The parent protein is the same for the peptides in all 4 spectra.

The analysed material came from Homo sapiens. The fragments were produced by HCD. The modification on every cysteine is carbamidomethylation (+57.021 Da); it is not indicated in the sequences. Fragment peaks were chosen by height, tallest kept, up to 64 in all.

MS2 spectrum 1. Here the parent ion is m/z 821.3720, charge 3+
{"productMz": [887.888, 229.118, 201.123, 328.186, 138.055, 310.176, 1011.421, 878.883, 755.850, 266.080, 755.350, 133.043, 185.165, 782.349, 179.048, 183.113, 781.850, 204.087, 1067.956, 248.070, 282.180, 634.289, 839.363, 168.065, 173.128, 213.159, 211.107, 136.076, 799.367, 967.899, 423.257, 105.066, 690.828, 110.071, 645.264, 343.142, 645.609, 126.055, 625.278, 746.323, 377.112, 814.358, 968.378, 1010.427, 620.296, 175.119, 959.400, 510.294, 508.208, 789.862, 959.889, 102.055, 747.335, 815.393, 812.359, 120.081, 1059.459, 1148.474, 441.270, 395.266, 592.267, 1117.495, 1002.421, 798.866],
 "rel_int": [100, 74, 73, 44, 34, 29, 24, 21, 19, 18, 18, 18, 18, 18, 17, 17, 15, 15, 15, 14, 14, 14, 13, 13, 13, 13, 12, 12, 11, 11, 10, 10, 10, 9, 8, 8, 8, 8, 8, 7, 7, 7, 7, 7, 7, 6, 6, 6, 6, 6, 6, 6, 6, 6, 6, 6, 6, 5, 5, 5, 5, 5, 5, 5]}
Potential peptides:
#1 EVVLSCPN[Deamidated]GGSLTHTYTHIESC	99%
Explained peaks:
- a1, 102.055
- imm. H, 110.071
- imm. C(cam), 133.043
- imm. Y, 136.076
- y1, 179.048
- int VL-CO, 185.165
- a2, 201.123
- b2-H2O, 211.107
- int VL, 213.159
- b2, 229.118
- y2-H2O, 248.070
- y2, 266.080
- b3-H2O, 310.176
- b3, 328.186
- y3-H2O, 377.112
- b4-H2O, 423.257
- b4, 441.270
- y4, 508.208
- b5-H2O, 510.294
- y5, 645.264
- y6, 746.323
- y14^2, 781.850
- y14^2 isotope, 782.349
- y15^2, 839.363
- y16-H2O^2, 878.883
- y16^2, 887.888
- y17-NH3^2, 959.400
- y17^2, 967.899
- y18-H2O^2, 1002.421
- y8, 1010.427
- y18^2, 1011.421
- y19-NH3^2, 1059.459
- y19^2, 1067.956
- y20^2, 1117.495

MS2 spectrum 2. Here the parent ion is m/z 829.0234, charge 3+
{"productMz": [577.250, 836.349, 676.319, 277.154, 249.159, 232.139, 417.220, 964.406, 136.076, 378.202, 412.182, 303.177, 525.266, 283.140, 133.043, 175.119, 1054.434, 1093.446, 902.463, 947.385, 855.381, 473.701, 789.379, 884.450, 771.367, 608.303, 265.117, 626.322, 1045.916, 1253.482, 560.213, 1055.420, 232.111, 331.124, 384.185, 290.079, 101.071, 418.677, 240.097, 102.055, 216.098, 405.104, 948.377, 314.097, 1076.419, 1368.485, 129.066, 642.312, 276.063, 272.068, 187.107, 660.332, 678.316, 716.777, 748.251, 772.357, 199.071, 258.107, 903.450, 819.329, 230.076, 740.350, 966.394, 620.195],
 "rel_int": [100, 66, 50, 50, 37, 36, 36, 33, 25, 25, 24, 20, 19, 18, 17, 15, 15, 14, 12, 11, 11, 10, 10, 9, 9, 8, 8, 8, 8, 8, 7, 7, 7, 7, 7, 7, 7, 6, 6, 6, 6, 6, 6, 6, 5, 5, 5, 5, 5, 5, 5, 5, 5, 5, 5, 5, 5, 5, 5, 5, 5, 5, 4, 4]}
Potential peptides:
#1 LYTPGQEITNDCEQCVCNAGR	99%
Explained peaks:
- imm. Q, 101.071
- imm. E, 102.055
- int AG, 129.066
- imm. C(cam), 133.043
- imm. Y, 136.076
- y1, 175.119
- int TN, 216.098
- int ND, 230.076
- y2, 232.139
- int QE-H2O, 240.097
- a2, 249.159
- int QE, 258.107
- int YT, 265.117
- int CE-H2O, 272.068
- int DC, 276.063
- b2, 277.154
- int PGQ, 283.140
- int CE, 290.079
- y3, 303.177
- int TND, 331.124
- b3, 378.202
- int TPGQ, 384.185
- int DCE, 405.104
- int PGQE, 412.182
- y4, 417.220
- y7^2, 418.677
- int PGQEI, 525.266
- y5, 577.250
- b6, 660.332
- y6, 676.319
- b7-H2O, 771.367
- b7-NH3, 772.357
- b7, 789.379
- y7-NH3, 819.329
- y7, 836.349
- b8-H2O, 884.450
- b8, 902.463
- y8-NH3, 947.385
- y8, 964.406
- y18-NH3^2, 1045.916
- y18^2, 1054.434
- y9-NH3, 1076.419
- y9, 1093.446
- y10, 1253.482

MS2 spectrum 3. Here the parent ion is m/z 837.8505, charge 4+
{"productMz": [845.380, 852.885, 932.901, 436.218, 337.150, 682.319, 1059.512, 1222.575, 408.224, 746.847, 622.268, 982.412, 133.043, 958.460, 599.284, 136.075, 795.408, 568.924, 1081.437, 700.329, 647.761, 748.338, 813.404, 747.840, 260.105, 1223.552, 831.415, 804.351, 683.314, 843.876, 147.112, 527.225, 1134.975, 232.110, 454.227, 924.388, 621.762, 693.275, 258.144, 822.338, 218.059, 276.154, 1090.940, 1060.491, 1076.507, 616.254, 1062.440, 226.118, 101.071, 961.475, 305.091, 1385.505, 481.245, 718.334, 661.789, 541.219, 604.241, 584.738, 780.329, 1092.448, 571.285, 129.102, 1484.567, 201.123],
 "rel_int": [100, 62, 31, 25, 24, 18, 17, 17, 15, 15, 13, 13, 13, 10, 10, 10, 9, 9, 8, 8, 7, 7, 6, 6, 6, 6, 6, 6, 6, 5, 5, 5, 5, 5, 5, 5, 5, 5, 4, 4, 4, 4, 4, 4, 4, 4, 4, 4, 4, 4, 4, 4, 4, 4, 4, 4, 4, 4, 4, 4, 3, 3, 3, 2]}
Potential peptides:
#1 AGYYHTECVSGCVCPDGLMDDGRGGCVVEK	99%
Explained peaks:
- a2, 101.071
- y1-H2O, 129.102
- imm. C(cam), 133.043
- imm. Y, 136.075
- y1, 147.112
- y2-H2O, 258.144
- y2, 276.154
- int SGC, 305.091
- y9^2, 481.245
- b9^2, 541.219
- y16^3, 568.924
- b10^2, 584.738
- b11-H2O^2, 604.241
- y17^3, 622.268
- y12^2, 661.789
- b12^2, 693.275
- y13^2, 718.334
- y14^2, 746.847
- y15^2, 804.351
- b7, 822.338
- y16-H2O^2, 843.876
- y16^2, 852.885
- y17-NH3^2, 924.388
- y17^2, 932.901
- y9, 961.475
- y19^2, 1062.440
- y10, 1076.507
- b9, 1081.437
- b12, 1385.505
- b13, 1484.567
Probable second peptide in the scan: EPQVYTLPPSREEM, 2+, precursor 838.40. Ions: b4 454.227, b7 831.415, y7 845.380, y8 958.460, y9 1059.512, y10 1222.575

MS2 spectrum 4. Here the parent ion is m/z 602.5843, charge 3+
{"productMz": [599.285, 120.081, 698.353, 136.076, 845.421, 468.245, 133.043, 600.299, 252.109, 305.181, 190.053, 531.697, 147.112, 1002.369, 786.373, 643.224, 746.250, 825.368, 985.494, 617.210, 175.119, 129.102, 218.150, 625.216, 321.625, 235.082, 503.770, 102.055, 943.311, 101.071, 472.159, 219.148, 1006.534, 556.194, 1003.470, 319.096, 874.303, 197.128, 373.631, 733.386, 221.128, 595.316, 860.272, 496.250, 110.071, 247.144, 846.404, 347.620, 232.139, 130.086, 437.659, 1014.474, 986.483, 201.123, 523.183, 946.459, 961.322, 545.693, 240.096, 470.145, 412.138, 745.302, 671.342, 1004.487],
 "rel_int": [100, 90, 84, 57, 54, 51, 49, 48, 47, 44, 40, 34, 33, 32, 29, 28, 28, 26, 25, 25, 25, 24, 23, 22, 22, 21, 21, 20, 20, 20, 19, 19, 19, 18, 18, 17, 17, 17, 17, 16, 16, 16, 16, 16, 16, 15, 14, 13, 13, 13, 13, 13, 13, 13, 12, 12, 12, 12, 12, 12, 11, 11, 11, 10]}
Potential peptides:
#1 NHCSGSCGTFVMYSAK	99%
Explained peaks:
- imm. H, 110.071
- imm. F, 120.081
- y1-H2O, 129.102
- y1-NH3, 130.086
- imm. C(cam), 133.043
- imm. Y, 136.076
- y1, 147.112
- y2-NH3, 201.123
- y2, 218.150
- int FV-CO, 219.148
- b2-NH3, 235.082
- int FV, 247.144
- b2, 252.109
- y3, 305.181
- b3, 412.138
- y4, 468.245
- b9-H2O^2, 472.159
- b10-H2O^2, 545.693
- b5, 556.194
- y5, 599.285
- b6-H2O, 625.216
- b6, 643.224
- y6, 698.353
- y7, 845.421
- b8, 860.272
- b9-H2O, 943.311
- b9, 961.322

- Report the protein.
  Mucin-2 (MUC2, Q02817).